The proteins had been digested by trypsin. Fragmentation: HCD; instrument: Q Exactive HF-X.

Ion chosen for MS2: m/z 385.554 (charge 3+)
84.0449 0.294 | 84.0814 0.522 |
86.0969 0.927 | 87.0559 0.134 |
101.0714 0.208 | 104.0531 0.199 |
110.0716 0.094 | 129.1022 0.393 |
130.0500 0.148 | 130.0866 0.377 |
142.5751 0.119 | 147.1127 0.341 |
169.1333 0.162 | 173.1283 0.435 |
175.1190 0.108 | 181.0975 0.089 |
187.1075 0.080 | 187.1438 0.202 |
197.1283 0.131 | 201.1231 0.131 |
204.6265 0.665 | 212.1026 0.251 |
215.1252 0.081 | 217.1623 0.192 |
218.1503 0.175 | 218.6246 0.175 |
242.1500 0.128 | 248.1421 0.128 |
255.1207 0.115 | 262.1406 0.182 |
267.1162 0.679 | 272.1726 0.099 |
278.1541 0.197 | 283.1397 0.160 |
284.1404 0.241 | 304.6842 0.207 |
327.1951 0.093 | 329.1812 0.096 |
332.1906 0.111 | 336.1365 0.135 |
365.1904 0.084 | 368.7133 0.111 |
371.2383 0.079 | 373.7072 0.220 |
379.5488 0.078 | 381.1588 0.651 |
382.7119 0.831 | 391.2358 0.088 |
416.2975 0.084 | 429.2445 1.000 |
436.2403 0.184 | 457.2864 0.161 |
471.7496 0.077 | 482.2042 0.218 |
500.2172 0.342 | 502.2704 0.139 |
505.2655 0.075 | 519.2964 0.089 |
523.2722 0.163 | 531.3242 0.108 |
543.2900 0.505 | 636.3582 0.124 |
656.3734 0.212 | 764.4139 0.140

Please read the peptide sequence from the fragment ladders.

The neutral mass calculated from the precursor m/z 385.554 and charge 3+ is 1153.640 Da.

y fragments, read from the C-terminus, starting with one water and one proton (19.018):
y1 147.1127: +128.0949 = K
y2 278.1541: +131.0414 = M
y3 391.2358: +113.0817 = L/I
y4 519.2964: +128.0606 = Q
Remainder from the last y ion to MH+: 635.35 = residues left unassigned

Reading the b ions from the N-terminus, with a proton (1.007) as the start:
b? 436.2403: +435.2330 = residues left unassigned
b? 523.2722: +87.0319 = S
b? 636.3582: +113.0860 = L/I
b? 764.4139: +128.0557 = Q
From: last b ion; to: whole peptide (MH+ - H2O); difference: 372.22 = residues left unassigned

Combined: {435.2330}SLQLMK. These steps give only the mass of each gap. L is written for L/I.

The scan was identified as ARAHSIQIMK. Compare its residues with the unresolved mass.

ARAH accounts for the 435.2330 gap (calc. 435.234).
Total: 1153.639 Da calculated, 1153.640 Da from the precursor.

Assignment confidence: 0.99
Peak assignments: 86.0969 (imm(L/I)); 382.7119 (b7++); 84.0814 (imm(K-NH3)); 129.1022 (y1-H2O); 130.0866 (y1-NH3); 147.1127 (y1); 84.0449 (imm(Q-NH3)); 373.7072 (b7-H2O++); 101.0714 (imm(Q)); 104.0531 (imm(M)); 278.1541 (y2); 436.2403 (b4); 262.1406 (b5++); 218.6246 (b4++); 523.2722 (b5); 764.4139 (b7); 502.2704 (y4-NH3); 636.3582 (b6); 329.1812 (internal-SIQ); 110.0716 (imm(H)); 519.2964 (y4); 391.2358 (y3); 379.5488 (parent-H2O+++); 505.2655 (b5-H2O)